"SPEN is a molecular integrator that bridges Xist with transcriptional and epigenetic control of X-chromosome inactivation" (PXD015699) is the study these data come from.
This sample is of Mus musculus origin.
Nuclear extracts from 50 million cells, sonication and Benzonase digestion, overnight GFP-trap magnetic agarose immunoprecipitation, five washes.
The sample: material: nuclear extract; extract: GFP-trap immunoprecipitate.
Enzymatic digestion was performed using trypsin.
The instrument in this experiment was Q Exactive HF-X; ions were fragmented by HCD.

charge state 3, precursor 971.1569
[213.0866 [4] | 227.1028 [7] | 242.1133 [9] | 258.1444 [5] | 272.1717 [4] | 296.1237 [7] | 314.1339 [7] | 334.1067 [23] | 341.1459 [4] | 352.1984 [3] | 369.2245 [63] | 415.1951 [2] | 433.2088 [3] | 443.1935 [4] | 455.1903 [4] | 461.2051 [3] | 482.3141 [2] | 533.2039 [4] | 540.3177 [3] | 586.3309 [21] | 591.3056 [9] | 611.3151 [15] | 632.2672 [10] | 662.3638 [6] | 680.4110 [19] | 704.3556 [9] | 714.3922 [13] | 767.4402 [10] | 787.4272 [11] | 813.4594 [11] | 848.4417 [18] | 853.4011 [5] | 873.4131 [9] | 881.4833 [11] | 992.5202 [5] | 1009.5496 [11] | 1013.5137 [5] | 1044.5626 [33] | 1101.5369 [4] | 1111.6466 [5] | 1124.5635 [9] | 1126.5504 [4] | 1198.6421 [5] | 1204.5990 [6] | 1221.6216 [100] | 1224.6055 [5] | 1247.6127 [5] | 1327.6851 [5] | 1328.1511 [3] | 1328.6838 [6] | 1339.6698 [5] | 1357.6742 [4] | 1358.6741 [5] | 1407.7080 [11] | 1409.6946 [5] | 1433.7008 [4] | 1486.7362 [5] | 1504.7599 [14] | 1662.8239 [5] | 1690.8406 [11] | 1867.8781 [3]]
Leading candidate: TGVPIGHWPVPESFWPDQNSPTLPPR 99%
PTMs: none | Elemental formula: C136H195N35O37 | Theoretical neutral mass: 2910.4453 Da | Bonds covered: 14 of 25 | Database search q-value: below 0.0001 | Source protein: Integrator complex subunit 6 (Ints6, Q6PCM2) | Location: 276-301 | Residues the ladder does not order: T1-V3, P4-H7, P9-V10, P11-F14, P21-T22, P25-R26
Peak assignments: 272.1717 y2; 369.2245 y3; 482.3141 y4; 680.4110 y6; 767.4402 y7; 881.4833 y8; 1009.5496 y9; 1124.5635 y10; 1221.6216 y11; 611.3151 y11 2+; 1407.7080 y12; 704.3556 y12 2+; 258.1444 b3; 662.3638 b7; 848.4417 b8; 1044.5626 b10; 1504.7599 b14; 1690.8406 b15; 352.1984 y3-NH3; 992.5202 y9-NH3; 1204.5990 y11-NH3; 1339.6698 b13-H2O; 1486.7362 b14-H2O; 213.0866 internal-PD; 227.1028 internal-PE; 296.1237 internal-PES-H2O; 314.1339 internal-PES; 341.1459 internal-PDQ; 455.1903 internal-PDQN; 461.2051 internal-PESF; 591.3056 internal-PIGHW